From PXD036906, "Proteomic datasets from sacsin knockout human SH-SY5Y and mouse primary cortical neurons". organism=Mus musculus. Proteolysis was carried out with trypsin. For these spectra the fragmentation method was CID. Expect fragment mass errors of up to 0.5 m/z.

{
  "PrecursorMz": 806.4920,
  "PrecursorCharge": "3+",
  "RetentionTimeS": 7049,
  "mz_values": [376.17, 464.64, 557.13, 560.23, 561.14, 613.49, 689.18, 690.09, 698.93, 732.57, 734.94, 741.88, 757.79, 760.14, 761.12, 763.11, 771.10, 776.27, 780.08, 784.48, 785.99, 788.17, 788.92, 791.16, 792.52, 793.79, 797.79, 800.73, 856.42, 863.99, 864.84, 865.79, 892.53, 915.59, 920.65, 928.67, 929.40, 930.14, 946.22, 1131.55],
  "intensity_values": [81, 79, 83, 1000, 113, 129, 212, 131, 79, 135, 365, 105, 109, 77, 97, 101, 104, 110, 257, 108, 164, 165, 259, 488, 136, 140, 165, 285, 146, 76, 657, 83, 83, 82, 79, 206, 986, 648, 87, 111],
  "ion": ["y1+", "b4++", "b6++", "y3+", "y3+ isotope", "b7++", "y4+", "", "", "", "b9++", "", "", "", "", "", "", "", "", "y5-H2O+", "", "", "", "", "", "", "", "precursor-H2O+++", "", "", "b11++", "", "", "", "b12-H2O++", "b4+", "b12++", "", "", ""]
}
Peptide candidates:
#1 (+229.16)-K(+229.16)LIDALIENFLEPSK(+229.16) 0.99
Molecular formula: C104[13C]12H192N21[15N]3O30
Precursor error: -0.3 ppm
Matched intensity: 51%
Bond coverage: 7 of 14
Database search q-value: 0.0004
Source protein: Glucose 1,6-bisphosphate synthase (Pgm2l1, Q8CAA7)
Position in protein: 599-613
Precursor neutral mass: 2416.454 Da
Order not fixed by the main ion series: K1-D4, A5-L6, E8-N9, F10-L11, P13-S14